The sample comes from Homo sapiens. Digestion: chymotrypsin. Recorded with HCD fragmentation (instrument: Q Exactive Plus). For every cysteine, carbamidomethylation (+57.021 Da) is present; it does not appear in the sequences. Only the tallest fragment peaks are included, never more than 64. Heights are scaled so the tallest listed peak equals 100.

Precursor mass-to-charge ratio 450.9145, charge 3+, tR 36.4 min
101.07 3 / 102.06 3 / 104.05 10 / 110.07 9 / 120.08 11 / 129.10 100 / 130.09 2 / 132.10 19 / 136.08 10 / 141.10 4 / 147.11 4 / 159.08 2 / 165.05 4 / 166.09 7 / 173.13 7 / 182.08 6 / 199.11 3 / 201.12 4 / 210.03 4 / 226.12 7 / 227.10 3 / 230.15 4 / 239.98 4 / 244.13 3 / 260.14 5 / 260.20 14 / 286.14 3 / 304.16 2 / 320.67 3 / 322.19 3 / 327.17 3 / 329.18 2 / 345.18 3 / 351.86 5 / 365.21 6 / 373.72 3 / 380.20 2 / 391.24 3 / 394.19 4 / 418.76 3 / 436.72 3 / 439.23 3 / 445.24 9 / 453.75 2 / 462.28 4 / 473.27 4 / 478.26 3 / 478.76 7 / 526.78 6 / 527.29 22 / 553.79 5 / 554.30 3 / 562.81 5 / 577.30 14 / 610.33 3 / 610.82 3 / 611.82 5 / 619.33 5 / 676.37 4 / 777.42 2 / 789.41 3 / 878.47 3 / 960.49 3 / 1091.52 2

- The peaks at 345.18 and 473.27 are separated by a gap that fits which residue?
  The residue matching the gap of 128.09 is lysine (K), residue mass 128.09.

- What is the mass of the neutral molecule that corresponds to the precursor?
  The neutral mass is 1349.722 Da, from (m/z − 1.00728) × 3.

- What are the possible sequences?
  KDTKTTVDAMKL [99%]

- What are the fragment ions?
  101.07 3 ? / 102.06 3 ? / 104.05 10 Imm-M / 110.07 9 ? / 120.08 11 ? / 129.10 100 ? / 130.09 2 ? / 132.10 19 y1 / 136.08 10 ? / 141.10 4 ? / 147.11 4 ? / 159.08 2 ? / 165.05 4 ? / 166.09 7 ? / 173.13 7 ? / 182.08 6 ? / 199.11 3 ? / 201.12 4 ? / 210.03 4 ? / 226.12 7 b2-18 / 227.10 3 b2-17 / 230.15 4 ? / 239.98 4 ? / 244.13 3 b2 / 260.14 5 ? / 260.20 14 y2 / 286.14 3 internal VDA / 304.16 2 ? / 320.67 3 ? / 322.19 3 ? / 327.17 3 b3-18 / 329.18 2 b6-18^2 / 345.18 3 b3 / 351.86 5 ? / 365.21 6 ? / 373.72 3 ? / 380.20 2 ? / 391.24 3 y3 / 394.19 4 ? / 418.76 3 ? / 436.72 3 b8-17^2 / 439.23 3 ? / 445.24 9 b8^2 / 453.75 2 ? / 462.28 4 y4 / 473.27 4 b4 / 478.26 3 ? / 478.76 7 ? / 526.78 6 ? / 527.29 22 ? / 553.79 5 ? / 554.30 3 y10^2 / 562.81 5 ? / 577.30 14 y5 / 610.33 3 b11^2 / 610.82 3 ? / 611.82 5 y11^2 / 619.33 5 ? / 676.37 4 y6 / 777.42 2 y7 / 789.41 3 ? / 878.47 3 y8 / 960.49 3 b9 / 1091.52 2 b10

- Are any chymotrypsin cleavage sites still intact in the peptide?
  None.

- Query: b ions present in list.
  b2, b3, b4, b8, b9, b10 and b11.